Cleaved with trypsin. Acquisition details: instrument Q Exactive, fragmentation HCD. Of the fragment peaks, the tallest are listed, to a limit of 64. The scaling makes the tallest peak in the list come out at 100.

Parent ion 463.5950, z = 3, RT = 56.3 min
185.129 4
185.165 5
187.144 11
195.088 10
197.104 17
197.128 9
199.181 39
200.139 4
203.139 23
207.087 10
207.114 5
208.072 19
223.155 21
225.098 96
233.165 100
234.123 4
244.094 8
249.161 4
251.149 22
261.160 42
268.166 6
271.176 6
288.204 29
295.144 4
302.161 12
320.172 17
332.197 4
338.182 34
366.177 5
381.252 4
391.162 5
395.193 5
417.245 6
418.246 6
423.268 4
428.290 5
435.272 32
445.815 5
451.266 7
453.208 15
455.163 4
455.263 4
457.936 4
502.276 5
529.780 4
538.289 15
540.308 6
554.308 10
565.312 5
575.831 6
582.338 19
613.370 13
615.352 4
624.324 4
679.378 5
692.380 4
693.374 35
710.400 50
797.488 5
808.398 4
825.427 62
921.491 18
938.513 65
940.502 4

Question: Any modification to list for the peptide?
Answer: Modifications to report: none.

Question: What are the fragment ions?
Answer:
m/z 199.181: a2
m/z 271.176: y2-17
m/z 288.204: y2
m/z 320.172: ISH-18 internal
m/z 338.182: ISH internal
m/z 366.177: HID internal
m/z 391.162: DQF internal
m/z 418.246: y3-17
m/z 435.272: y3
m/z 451.266: b4
m/z 453.208: SHID internal
m/z 529.780: y8-17(2+)
m/z 538.289: y8(2+)
m/z 565.312: y4-17
m/z 582.338: y4
m/z 679.378: b6
m/z 693.374: y5-17
m/z 710.400: y5
m/z 808.398: y6-17
m/z 825.427: y6
m/z 921.491: y7-17
m/z 938.513: y7

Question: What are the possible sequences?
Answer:
1. IISHIDQFFIR	0.99

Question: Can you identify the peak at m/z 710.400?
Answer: The ion observed at m/z 710.400 is y5. It represents the last 5 residues (QFFIR), charge 1+.

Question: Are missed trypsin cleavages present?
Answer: No missed cleavages.

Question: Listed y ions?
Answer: y2, y3, y4, y5, y6, y7 and y8.

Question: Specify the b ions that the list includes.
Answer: b4 and b6.